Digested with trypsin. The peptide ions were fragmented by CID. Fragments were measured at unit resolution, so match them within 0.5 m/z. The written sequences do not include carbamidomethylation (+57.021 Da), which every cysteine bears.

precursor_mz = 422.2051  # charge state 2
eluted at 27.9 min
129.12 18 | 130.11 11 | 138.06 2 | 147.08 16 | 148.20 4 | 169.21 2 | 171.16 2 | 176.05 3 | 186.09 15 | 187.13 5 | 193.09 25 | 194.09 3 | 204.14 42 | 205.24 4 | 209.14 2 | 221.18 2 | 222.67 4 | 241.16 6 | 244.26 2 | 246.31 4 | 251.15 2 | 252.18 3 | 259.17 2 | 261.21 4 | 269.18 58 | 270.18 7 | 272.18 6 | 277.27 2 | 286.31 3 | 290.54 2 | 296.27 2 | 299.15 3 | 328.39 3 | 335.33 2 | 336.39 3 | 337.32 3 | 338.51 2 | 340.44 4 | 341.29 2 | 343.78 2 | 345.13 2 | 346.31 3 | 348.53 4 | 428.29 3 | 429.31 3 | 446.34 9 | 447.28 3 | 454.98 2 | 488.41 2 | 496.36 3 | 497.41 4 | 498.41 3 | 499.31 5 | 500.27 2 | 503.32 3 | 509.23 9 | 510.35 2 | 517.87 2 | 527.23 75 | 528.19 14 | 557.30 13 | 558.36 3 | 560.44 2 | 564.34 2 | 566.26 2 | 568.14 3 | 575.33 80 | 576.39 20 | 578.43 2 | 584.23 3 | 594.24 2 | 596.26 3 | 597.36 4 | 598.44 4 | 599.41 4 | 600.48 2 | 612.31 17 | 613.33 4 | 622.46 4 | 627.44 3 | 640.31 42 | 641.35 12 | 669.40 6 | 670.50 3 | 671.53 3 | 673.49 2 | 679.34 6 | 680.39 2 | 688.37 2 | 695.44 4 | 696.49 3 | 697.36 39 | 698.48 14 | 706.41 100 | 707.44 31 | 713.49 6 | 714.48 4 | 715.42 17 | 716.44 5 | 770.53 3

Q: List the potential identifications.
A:
1) HMEEIGK (99%)

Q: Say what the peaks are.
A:
y(1)	147.08
y(2)	204.14
y(4)	446.34
y(5)	575.33
y(6)	706.41
b(2)	269.18
b(4)	527.23
b(5)	640.31
b(6)	697.36
y(1)-H2O	129.12
y(2)-H2O	186.09
y(4)-H2O	428.29
y(5)-H2O	557.30
b(2)-H2O	251.15
b(4)-H2O	509.23
b(6)-H2O	679.34
a(2)	241.16
a(5)	612.31
y(4) 13C	447.28
b(4)-H2O 13C	510.35
b(4) 13C	528.19
y(5) 13C	576.39
b(5) 13C	641.35
b(6)-H2O 13C	680.39
b(6) 13C	698.48
y(6) 13C	707.44

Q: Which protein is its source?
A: Glycerol-3-phosphate dehydrogenase (glpD, Q6MR87, Bdellovibrio bacteriovorus), residues 504 to 510.

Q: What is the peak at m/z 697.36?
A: m/z 697.36: b(6), the first 6 residues (HMEEIG), charge 1+.

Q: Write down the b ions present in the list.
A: b2, b4, b5 and b6.

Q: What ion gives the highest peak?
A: The signal at m/z 706.41 corresponds to y(6), namely the last 6 residues (MEEIGK), charge 1+.